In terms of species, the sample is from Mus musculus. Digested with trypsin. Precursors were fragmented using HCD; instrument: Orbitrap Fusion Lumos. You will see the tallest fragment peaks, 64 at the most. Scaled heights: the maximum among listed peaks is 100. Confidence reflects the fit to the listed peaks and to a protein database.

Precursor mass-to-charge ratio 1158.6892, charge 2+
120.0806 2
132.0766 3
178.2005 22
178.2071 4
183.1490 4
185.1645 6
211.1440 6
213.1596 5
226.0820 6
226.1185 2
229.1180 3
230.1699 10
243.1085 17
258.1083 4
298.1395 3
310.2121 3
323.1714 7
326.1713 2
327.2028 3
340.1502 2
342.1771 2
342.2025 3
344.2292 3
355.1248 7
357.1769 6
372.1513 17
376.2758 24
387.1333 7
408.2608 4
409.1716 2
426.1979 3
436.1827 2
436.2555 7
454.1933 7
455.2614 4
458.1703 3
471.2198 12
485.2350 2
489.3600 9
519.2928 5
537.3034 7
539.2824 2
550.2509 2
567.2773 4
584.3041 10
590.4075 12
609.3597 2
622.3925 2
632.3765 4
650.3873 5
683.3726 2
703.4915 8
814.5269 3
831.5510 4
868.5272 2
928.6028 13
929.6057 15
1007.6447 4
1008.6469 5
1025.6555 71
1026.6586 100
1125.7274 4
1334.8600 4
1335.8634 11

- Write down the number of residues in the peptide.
  19 residues long.

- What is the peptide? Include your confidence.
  {"LVNQEVLADPLVPPQLTIK[TMT6plex]": "99%"}

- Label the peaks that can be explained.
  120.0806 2 n/a
132.0766 3 n/a
178.2005 22 n/a
178.2071 4 n/a
183.1490 4 n/a
185.1645 6 a2
211.1440 6 n/a
213.1596 5 b2
226.0820 6 n/a
226.1185 2 n/a
229.1180 3 n/a
230.1699 10 cleaved tag
243.1085 17 n/a
258.1083 4 n/a
298.1395 3 n/a
310.2121 3 PLV internal
323.1714 7 PPQ internal
326.1713 2 DPL internal
327.2028 3 b3
340.1502 2 n/a
342.1771 2 VNQ internal
342.2025 3 EVL internal
344.2292 3 n/a
355.1248 7 n/a
357.1769 6 QEV internal
372.1513 17 NQE internal
376.2758 24 y1
387.1333 7 n/a
408.2608 4 n/a
409.1716 2 n/a
426.1979 3 n/a
436.1827 2 n/a
436.2555 7 PPQL internal
454.1933 7 n/a
455.2614 4 b4
458.1703 3 n/a
471.2198 12 VNQE internal
485.2350 2 n/a
489.3600 9 y2
519.2928 5 n/a
537.3034 7 PPQLT internal
539.2824 2 n/a
550.2509 2 n/a
567.2773 4 b5-NH3
584.3041 10 b5
590.4075 12 y3
609.3597 2 n/a
622.3925 2 n/a
632.3765 4 PLVPPQ internal
650.3873 5 PPQLTI internal
683.3726 2 b6
703.4915 8 y4
814.5269 3 y5-NH3
831.5510 4 y5
868.5272 2 n/a
928.6028 13 y6
929.6057 15 n/a
1007.6447 4 y7-H2O
1008.6469 5 n/a
1025.6555 71 y7
1026.6586 100 n/a
1125.7274 4 n/a
1334.8600 4 y10
1335.8634 11 n/a

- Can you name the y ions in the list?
  y1, y2, y3, y4, y5, y6, y7 and y10.

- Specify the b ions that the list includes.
  b2, b3, b4, b5 and b6.

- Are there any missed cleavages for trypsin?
  None present.